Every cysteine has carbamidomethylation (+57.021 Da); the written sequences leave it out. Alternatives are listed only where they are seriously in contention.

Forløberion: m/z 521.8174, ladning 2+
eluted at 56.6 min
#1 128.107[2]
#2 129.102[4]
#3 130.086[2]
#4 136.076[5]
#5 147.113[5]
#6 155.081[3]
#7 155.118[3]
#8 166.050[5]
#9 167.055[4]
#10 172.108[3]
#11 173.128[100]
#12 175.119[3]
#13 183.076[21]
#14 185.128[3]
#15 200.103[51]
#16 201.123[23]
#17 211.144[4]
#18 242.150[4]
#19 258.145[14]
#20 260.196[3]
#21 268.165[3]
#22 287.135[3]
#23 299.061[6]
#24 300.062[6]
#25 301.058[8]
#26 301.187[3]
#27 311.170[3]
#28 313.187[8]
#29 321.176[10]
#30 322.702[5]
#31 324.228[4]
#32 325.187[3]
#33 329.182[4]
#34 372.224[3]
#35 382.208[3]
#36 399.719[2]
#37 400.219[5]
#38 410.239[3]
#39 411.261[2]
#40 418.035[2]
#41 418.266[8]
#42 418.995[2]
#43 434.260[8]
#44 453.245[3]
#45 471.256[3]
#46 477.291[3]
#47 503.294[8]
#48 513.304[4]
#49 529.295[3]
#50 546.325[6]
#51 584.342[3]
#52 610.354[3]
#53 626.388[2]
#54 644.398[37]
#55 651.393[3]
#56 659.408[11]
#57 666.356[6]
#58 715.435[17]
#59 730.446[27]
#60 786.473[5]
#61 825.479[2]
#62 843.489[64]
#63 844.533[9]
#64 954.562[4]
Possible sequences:
1. AQIALQSALK (99%)
Chemical formula: C46H83N13O14
Mass error: +1.9 ppm
Matched intensity: 28%
Bond coverage: 7 of 9
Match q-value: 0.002
Protein match: Superoxide dismutase (A0A0F7SJJ7)
Residues: 55-64
Fragment assignments:
147.113: y1
260.196: y2
418.266: y4
546.325: y5
659.408: y6
730.446: y7
200.103: b2
313.187: b3
129.102: y1-H2O
130.086: y1-NH3
529.295: y5-NH3
954.562: y9-NH3
477.291: y9-H2O++
183.076: b2-NH3
172.108: a2
513.304: precursor-NH3++
287.135: int QSA
Further peaks fit a co-eluting peptide: SLGAAPLLSSK (2+, m/z 522.31): b2 201.123, b3 258.145, y3 321.176, b4 329.182, b5 400.219, y4 434.260, b7 610.354, y6 644.398, y7 715.435, y8 786.473, y9 843.489

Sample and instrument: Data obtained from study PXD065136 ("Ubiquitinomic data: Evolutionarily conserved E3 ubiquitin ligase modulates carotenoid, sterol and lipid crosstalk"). Taxonomy: Phaffia rhodozyma. The digestion used trypsin. Recorded with HCD fragmentation (instrument: Q Exactive HF-X).